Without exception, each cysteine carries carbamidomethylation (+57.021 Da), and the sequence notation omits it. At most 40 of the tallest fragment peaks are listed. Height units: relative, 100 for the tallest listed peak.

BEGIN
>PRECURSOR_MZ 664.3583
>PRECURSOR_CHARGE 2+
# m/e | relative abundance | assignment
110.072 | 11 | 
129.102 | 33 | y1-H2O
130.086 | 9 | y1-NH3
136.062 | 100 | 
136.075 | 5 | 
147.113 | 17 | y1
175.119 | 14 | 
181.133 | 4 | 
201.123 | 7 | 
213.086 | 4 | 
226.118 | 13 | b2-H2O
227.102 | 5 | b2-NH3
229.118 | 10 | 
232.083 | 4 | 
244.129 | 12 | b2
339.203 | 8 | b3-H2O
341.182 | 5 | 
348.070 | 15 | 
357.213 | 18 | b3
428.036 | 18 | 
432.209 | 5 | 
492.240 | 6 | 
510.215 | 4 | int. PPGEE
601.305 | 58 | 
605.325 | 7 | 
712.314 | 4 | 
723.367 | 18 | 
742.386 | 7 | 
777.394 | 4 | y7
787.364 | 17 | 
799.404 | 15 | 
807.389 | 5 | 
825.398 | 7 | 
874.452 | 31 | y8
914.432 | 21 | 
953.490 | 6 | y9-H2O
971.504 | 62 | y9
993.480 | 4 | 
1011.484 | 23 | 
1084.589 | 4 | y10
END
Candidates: {"KDLPPGEETTIK": "90%"}
Elemental formula: C58H98N14O21; Calculated monoisotopic mass: 1326.7031 Da; Precursor error: -0.8 ppm; Bonds covered: 5 of 11; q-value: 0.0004; From protein: Eukaryotic translation initiation factor 3 subunit C (LOC118274724, A0A2H1V5U3); Protein positions: 499-510; Species: Spodoptera frugiperda; Neutral mass: 1326.702 Da

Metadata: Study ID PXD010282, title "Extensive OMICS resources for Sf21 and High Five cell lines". The study covers Spodoptera frugiperda and Trichoplusia ni. Conditions of this sample: strain: Sf21; material: cells; extract: tryptic peptides, high pH reversed-phase prefractionated; method: MaxQuant Andromeda peak list, HCD FTMS. Protein cleavage by trypsin. Where isotope peaks gave a fragment's charge, it was converted to its singly charged m/z.